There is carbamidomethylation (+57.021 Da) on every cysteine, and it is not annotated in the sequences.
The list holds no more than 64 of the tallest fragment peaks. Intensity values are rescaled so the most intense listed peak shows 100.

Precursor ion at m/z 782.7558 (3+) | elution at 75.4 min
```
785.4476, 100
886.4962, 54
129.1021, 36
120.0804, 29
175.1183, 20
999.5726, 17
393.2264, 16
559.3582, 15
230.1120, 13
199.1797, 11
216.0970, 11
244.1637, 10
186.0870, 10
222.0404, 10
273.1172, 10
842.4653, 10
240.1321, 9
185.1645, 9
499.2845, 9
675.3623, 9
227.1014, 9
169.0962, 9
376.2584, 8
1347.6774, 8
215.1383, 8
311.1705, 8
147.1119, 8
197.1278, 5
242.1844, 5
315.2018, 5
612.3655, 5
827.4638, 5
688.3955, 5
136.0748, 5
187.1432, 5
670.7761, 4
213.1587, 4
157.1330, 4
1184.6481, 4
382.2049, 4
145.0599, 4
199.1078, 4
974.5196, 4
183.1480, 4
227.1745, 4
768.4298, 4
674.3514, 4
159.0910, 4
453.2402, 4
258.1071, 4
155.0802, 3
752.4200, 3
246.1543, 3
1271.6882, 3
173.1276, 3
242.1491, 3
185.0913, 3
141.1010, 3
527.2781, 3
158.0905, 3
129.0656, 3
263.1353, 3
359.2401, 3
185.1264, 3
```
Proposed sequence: LKEQLSQFTSGQITPESLLAR (0.99)
Formula: C103H172N28O34
Backbone bonds with an ion: 15 of 20
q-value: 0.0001
Source protein: Kinesin-like protein KIF15 (Kif15, Q6P9L6)
Organism: Mus musculus
Neutral mass: 2345.246 Da
Ion assignments: y1 175.1183, y2 246.1543, y3 359.2401, y5 559.3582, y6 688.3955, y7 785.4476, y7 2+ 393.2264, y8 886.4962, y9 999.5726, y11 1184.6481, y12 1271.6882, b2 242.1844, b4 499.2845, b5 612.3655, b7 827.4638, b8 974.5196, b12 1347.6774, b12 2+ 674.3514, y1-NH3 158.0905, y7-NH3 768.4298, SG internal 145.0599, LA-CO internal 157.1330, LA internal 185.1264, GQ internal 186.0870, IT-CO internal 187.1432, IT-H2O internal 197.1278, TP internal 199.1078, LL-CO internal 199.1797, IT internal 215.1383, SQ internal 216.0970, PE internal 227.1014, LL internal 227.1745, EQ-CO internal 230.1120, QL internal 242.1491, EQ internal 258.1071, SGQ internal 273.1172, imm. F 120.0804

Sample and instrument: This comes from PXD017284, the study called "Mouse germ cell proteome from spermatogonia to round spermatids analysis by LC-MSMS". The sample comes from Mus musculus. Sample details: material: male germ cells; fraction: fraction 5. Enzymatic digestion was performed using trypsin. The measurements used Q Exactive HF as the mass spectrometer and HCD for fragmentation.